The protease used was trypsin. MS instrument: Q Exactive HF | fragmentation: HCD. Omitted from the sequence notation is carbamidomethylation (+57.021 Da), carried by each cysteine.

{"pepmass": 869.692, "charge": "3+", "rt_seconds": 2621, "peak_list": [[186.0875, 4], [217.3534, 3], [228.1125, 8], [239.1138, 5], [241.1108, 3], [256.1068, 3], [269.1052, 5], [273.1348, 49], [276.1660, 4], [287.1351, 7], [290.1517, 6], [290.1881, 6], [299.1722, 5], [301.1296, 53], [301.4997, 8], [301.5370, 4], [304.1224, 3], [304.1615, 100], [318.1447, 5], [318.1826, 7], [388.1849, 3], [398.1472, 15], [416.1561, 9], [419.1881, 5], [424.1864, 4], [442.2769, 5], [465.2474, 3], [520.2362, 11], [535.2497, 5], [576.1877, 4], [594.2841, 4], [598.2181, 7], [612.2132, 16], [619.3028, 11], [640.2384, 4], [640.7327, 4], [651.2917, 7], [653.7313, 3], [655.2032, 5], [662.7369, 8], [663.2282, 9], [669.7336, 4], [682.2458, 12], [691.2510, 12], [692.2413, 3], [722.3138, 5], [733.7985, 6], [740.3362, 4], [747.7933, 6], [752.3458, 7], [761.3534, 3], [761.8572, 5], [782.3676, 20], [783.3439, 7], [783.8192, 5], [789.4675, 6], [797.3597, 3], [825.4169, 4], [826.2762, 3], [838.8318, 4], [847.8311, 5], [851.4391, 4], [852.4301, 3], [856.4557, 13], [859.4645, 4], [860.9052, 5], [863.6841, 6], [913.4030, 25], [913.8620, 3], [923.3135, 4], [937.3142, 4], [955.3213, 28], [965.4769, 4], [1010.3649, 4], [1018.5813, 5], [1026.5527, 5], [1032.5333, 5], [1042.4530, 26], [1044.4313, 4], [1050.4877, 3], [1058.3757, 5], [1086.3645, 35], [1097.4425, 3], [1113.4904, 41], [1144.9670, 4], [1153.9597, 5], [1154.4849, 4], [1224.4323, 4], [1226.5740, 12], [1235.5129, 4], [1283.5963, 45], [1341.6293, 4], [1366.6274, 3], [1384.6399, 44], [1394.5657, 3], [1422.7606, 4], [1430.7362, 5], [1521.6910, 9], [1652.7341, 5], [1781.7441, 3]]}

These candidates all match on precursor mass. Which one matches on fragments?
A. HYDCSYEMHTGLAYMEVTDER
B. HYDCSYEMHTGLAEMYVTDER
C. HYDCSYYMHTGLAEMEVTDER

The answer is B.

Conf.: near certain, 99%
Explained peaks:
* 239.1138 = internal HT
* 241.1108 = internal MH-CO
* 269.1052 = internal MH
* 273.1348 = a2+
* 287.1351 = y2-NH3+
* 301.1296 = b2+
* 304.1615 = y2+
* 398.1472 = b3-H2O+
* 416.1561 = b3+
* 419.1881 = y3+
* 520.2362 = y4+
* 576.1877 = b4+
* 612.2132 = b9++
* 619.3028 = y5+
* 653.7313 = b10-H2O++
* 662.7369 = b10++
* 663.2282 = b5+
* 682.2458 = b11-H2O++
* 691.2510 = b11++
* 747.7933 = b12++
* 752.3458 = y13-H2O++
* 761.3534 = y13++
* 761.8572 = y13++ isotope
* 782.3676 = y6+
* 826.2762 = b6+
* 838.8318 = b14-H2O++
* 847.8311 = b14++
* 863.6841 = parent-H2O+++
* 913.4030 = y7+
* 937.3142 = b7-H2O+
* 955.3213 = b7+
* 1042.4530 = y8+
* 1044.4313 = b17++
* 1058.3757 = a8+
* 1086.3645 = b8+
* 1113.4904 = y9+
* 1144.9670 = y19-H2O++
* 1153.9597 = y19++
* 1226.5740 = y10+
* 1235.5129 = y20++
* 1283.5963 = y11+
* 1366.6274 = y12-H2O+
* 1384.6399 = y12+
* 1521.6910 = y13+
* 1652.7341 = y14+